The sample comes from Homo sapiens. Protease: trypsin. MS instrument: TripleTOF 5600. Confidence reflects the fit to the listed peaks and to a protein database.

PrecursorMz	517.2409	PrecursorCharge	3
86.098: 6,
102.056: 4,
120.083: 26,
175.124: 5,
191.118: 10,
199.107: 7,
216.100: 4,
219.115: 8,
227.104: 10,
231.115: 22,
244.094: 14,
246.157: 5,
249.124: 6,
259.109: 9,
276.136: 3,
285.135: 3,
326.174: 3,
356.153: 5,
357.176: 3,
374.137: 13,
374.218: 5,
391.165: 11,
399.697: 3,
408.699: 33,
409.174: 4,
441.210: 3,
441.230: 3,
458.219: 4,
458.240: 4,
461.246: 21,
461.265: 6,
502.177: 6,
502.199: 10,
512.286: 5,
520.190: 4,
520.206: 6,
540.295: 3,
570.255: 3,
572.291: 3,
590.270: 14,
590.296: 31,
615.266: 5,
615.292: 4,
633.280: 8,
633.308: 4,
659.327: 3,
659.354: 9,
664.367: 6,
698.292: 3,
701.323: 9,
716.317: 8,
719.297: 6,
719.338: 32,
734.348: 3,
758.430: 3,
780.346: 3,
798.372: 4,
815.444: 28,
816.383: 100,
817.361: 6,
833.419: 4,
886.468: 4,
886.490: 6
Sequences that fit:
1. EFDQLTPEESQAR (99%)
Chemical formula: C65H100N18O26 | Monoisotopic mass: 1548.7056 Da | Explained intensity: 66% | Bonds covered: 8 of 12 | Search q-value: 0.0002 | Taxon: Homo sapiens | Measured neutral mass: 1548.701 Da | Residues whose order the peaks leave open: E1-Q4, A12-R13
Ions assigned: [(86.098, "L/I immonium"), (102.056, "a1"), (120.083, "F immonium"), (199.107, "int TP"), (216.100, "int SQ"), (227.104, "int PE"), (244.094, "int DQ"), (246.157, "y2"), (249.124, "a2"), (259.109, "b2-H2O"), (357.176, "int DQL"), (374.137, "b3-H2O"), (374.218, "y3"), (391.165, "int FDQ"), (399.697, "y7-H2O²⁺"), (408.699, "y7²⁺"), (461.246, "y4"), (502.199, "b4-H2O"), (520.206, "b4"), (572.291, "y5-H2O"), (590.296, "y5"), (615.292, "b5-H2O"), (633.280, "b5"), (701.323, "y6-H2O"), (716.317, "b6-H2O"), (719.338, "y6"), (734.348, "b6"), (798.372, "y7-H2O"), (816.383, "y7")]